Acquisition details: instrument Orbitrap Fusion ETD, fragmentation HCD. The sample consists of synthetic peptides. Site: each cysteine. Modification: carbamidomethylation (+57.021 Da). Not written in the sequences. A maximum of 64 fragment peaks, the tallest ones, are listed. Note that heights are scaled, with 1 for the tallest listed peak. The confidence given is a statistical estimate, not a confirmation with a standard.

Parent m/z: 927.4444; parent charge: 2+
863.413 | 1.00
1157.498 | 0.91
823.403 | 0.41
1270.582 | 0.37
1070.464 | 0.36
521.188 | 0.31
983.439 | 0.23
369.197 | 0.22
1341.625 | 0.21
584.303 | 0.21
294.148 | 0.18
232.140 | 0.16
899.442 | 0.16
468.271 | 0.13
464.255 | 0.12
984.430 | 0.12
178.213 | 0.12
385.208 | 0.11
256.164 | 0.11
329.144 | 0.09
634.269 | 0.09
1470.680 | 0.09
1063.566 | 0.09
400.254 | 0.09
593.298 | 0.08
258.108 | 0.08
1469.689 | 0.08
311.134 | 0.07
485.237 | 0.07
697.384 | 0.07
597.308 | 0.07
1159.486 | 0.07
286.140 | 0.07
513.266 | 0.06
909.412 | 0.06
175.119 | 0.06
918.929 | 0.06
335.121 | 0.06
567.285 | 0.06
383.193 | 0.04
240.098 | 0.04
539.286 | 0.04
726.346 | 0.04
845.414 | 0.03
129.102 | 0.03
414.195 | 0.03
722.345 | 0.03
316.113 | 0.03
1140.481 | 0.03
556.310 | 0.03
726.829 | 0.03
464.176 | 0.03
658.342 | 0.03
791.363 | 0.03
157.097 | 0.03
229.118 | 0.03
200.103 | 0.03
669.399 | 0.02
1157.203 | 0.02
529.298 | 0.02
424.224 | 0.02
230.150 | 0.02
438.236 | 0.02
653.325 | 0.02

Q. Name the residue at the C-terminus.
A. R = arginine.

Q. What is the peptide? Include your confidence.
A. {"VGVEQAISSCPEEVHGR": 0.99}

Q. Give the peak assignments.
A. 129.10 is a2+ | 157.10 is b2+ | 175.12 is y1+ | 200.10 is int QA | 229.12 is int VE | 232.14 is y2+ | 240.10 is int EQ-H2O | 256.16 is b3+ | 258.11 is int EQ | 286.14 is int GVE | 311.13 is int EQA-H2O | 329.14 is int EQA | 369.20 is y3+ | 385.21 is b4+ | 414.20 is int GVEQ | 468.27 is y4+ | 513.27 is b5+ | 556.31 is a6+ | 584.30 is b6+ | 597.31 is y5+ | 669.40 is a7+ | 697.38 is b7+ | 726.35 is y6+ | 726.83 is y13-NH3++ | 823.40 is y7+ | 918.93 is precursor-NH3++ | 983.44 is y8+ | 984.43 is y8+ 13C | 1070.46 is y9+ | 1140.48 is y10-NH3+ | 1157.50 is y10+ | 1270.58 is y11+ | 1341.63 is y12+ | 1469.69 is y13+ | 1470.68 is y13+ 13C

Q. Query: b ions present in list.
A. b2, b3, b4, b5, b6 and b7.